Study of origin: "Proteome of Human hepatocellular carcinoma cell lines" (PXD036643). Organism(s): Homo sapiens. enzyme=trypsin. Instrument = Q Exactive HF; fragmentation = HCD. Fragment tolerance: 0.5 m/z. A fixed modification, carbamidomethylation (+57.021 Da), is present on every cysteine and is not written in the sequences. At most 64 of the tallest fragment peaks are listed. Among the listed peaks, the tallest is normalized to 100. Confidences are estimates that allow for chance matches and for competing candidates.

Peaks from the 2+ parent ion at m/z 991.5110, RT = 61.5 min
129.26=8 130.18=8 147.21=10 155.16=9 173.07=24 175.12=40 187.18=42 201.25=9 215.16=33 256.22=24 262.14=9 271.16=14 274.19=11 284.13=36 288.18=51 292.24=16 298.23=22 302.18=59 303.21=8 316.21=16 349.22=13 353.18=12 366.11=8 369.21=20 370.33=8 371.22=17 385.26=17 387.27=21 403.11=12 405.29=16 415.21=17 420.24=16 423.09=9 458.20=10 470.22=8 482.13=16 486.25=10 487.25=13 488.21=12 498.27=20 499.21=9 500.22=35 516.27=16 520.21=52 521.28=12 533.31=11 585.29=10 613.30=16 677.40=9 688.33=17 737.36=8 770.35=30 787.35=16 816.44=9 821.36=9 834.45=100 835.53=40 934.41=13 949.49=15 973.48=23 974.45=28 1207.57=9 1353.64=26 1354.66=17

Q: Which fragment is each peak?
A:
y1-H2O: 129.26
y1: 147.21
a2: 187.18
b2: 215.16
y2: 262.14
a3: 288.18
b3-H2O: 298.23
b3: 316.21
y3: 349.22
b4-H2O: 369.21
b4: 387.27
y4-NH3: 403.11
y4: 420.24
b5-H2O: 498.27
b5-H2O isotope: 499.21
b5: 516.27
y5: 533.31
y13 2+: 677.40
y7: 737.36
y8-H2O: 816.44
y8: 834.45
y8 isotope: 835.53
y9: 949.49
y13: 1353.64
y13 isotope: 1354.66

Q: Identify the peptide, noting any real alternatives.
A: TITAEIPGHLDPGFLASDK (0.99)

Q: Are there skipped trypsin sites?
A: Zero missed sites.